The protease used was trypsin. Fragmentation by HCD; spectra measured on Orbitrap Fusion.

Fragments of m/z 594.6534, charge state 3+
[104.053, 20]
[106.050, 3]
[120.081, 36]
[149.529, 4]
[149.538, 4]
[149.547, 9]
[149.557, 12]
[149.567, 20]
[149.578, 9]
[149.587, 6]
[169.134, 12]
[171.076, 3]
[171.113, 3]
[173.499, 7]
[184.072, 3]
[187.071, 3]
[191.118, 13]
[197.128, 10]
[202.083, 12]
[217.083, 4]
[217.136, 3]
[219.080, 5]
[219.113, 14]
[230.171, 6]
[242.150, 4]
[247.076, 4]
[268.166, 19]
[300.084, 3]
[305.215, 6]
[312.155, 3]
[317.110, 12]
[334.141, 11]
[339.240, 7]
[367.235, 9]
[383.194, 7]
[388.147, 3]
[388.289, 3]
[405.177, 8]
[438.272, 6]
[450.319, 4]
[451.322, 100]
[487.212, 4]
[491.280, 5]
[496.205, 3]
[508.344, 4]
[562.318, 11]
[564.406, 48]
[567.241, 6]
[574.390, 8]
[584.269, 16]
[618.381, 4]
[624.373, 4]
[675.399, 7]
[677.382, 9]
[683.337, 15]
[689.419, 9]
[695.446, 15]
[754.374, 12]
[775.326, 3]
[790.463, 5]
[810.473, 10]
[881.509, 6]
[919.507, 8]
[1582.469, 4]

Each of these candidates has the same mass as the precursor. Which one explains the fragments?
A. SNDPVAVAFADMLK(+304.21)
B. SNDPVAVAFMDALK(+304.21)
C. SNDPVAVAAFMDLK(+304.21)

A
Totals of matched b and y ions: 10 for A, 8 for B and 8 for C.

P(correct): 99%
Assignments: 451.322 y1+, 564.406 y2+, 695.446 y3+, 810.473 y4+, 881.509 y5+, 202.083 b2+, 317.110 b3+, 584.269 b6+, 683.337 b7+, 754.374 b8+, 184.072 b2-H2O+, 300.084 b3-NH3+, 496.205 b5-NH3+, 567.241 b6-NH3+, 169.134 int PV-CO, 171.113 int VA, 187.071 int AD, 191.118 int AF-CO, 197.128 int PV, 219.080 int DM-CO, 219.113 int AF, 242.150 int AVA, 247.076 int DM, 268.166 int PVA, 312.155 int DPV, 334.141 int FAD, 367.235 int PVAV, 383.194 int DPVA, 405.177 int AFAD, 438.272 int PVAVA, 104.053 imm. M, 120.081 imm. F, 305.215 cleaved tag